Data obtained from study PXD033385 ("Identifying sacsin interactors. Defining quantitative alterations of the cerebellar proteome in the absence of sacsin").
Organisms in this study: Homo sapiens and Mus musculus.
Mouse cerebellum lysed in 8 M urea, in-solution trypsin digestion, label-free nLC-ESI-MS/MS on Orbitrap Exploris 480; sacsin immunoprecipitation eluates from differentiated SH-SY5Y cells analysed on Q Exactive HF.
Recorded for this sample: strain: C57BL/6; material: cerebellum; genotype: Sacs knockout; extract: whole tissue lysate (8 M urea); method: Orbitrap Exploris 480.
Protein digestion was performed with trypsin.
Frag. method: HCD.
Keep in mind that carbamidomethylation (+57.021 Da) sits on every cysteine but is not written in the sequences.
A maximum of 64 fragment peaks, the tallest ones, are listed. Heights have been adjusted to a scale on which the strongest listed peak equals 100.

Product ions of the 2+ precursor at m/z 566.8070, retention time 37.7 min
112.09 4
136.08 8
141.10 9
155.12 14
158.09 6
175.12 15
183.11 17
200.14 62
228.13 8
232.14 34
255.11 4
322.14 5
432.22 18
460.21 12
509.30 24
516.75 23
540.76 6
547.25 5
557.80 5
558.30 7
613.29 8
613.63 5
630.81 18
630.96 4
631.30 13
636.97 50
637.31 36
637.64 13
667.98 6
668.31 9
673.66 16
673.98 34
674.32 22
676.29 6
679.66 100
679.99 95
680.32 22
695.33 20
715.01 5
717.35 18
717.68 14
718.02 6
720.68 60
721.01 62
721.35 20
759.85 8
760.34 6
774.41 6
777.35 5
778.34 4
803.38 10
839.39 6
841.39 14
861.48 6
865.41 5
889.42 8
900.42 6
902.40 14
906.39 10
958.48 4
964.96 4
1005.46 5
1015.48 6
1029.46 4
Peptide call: DRIEIFPSR
Match probability: 0.90
Modifications: none | Precursor error: -3.7 ppm | Intensity explained: 8% | Observed mass: 1131.599 Da | Residues the ladder does not order: I3-F6, P7-S8
Annotated peaks: R-17 immonium = 112.09 | y1-17 = 158.09 | y1 = 175.12 | b2-17 = 255.11 | y8(2+) = 509.30 | precursor-18(2+) = 557.80 | precursor-17(2+) = 558.30 | b6 = 774.41 | y7 = 861.48 | b8 = 958.48